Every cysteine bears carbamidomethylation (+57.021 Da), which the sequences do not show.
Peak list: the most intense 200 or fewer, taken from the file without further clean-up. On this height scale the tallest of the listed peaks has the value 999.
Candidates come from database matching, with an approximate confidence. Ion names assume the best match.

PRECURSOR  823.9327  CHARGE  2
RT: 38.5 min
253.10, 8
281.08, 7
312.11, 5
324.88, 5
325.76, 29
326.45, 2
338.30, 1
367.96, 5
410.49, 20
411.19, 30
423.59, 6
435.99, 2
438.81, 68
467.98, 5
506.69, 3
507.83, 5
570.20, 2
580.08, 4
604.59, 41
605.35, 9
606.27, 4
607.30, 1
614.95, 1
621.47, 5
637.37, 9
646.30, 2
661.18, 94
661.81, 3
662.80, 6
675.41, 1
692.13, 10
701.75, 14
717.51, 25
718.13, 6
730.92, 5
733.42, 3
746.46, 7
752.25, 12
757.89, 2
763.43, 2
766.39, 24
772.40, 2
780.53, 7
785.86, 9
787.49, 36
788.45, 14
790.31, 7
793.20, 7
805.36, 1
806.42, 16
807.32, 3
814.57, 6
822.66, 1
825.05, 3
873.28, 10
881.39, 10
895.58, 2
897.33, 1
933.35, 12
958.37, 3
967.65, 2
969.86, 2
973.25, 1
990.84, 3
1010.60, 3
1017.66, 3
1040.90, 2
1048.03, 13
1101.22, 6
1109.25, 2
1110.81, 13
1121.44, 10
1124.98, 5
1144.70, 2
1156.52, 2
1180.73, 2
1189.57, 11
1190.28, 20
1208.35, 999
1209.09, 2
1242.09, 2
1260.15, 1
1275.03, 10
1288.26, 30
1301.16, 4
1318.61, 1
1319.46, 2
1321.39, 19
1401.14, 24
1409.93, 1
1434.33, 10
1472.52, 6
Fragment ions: 766.39 y6 | 1208.35 y10 | 604.59 y10²⁺ | 661.18 y11²⁺ | 717.51 y12²⁺ | 1288.26 b11 | 1190.28 y10-H2O | 411.19 a4
Best candidate: VLLIPTDEEM[Oxidation]MIAR - uncertain or VLLIPTDEEMM[Oxidation]IAR - uncertain
Protein: Acetate kinase (ackA, A0A2T5IR71) | Taxon: Trichococcus patagoniensis | Observed mass: 1645.851 Da

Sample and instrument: The sample originates from Trichococcus patagoniensis. Recorded for this sample: strain: DSM 18806T; material: cells; treatment: growth at 0 °C; extract: French press lysate, in-gel tryptic digest; fraction: gel slice c. For digestion, trypsin was used. Instrument: LTQ Orbitrap, CID. The fragment scans are low resolution (about ±0.5 m/z).